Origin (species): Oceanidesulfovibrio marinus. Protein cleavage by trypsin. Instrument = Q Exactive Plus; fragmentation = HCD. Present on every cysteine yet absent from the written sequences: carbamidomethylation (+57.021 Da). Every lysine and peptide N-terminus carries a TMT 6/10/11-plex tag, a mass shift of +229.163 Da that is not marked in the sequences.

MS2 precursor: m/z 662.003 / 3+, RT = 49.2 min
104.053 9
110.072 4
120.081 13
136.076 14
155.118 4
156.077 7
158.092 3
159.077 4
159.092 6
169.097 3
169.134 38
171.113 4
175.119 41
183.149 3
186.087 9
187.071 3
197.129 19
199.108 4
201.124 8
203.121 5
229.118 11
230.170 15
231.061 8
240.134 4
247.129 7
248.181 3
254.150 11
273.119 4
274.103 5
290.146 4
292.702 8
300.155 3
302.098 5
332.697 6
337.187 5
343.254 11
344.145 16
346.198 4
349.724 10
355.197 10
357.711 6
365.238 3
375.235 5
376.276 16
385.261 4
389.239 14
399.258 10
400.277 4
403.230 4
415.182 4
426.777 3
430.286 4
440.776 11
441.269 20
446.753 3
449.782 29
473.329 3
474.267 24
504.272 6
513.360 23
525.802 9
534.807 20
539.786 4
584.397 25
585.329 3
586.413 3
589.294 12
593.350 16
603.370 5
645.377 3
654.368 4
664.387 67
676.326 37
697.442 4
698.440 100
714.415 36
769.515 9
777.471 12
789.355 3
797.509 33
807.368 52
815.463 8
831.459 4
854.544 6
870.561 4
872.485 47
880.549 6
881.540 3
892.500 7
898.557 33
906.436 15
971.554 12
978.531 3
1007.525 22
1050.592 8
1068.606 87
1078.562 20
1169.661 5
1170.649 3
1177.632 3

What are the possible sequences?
{"ISYALDDAVMSDALDR": "firm, 99%"}

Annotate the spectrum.
104.053  imm. M
136.076  imm. Y
158.092  y1-NH3
175.119  y1
230.170  cleaved tag
273.119  y2-NH3
274.103  internal SDA
290.146  y2
300.155  internal ALD
302.098  internal DDA
343.254  b1
344.145  internal LDD
403.230  y3
415.182  internal ALDD
430.286  b2
474.267  y4
589.294  y5
593.350  b3
664.387  b4
676.326  y6
777.471  b5
789.355  y7-H2O
807.368  y7
892.500  b6
906.436  y8
1007.525  b7
1078.562  b8
1177.632  b9

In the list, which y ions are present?
y1, y2, y3, y4, y5, y6, y7 and y8.

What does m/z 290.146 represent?
The peak at m/z 290.146 is assigned to y2, which represents the last 2 residues (DR), charge 1+.

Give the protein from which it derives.
Pyridoxal phosphate-dependent aminotransferase (E8L03_14165, A0ABX6NHG1), residues 368 to 383.

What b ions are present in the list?
b1, b2, b3, b4, b5, b6, b7, b8 and b9.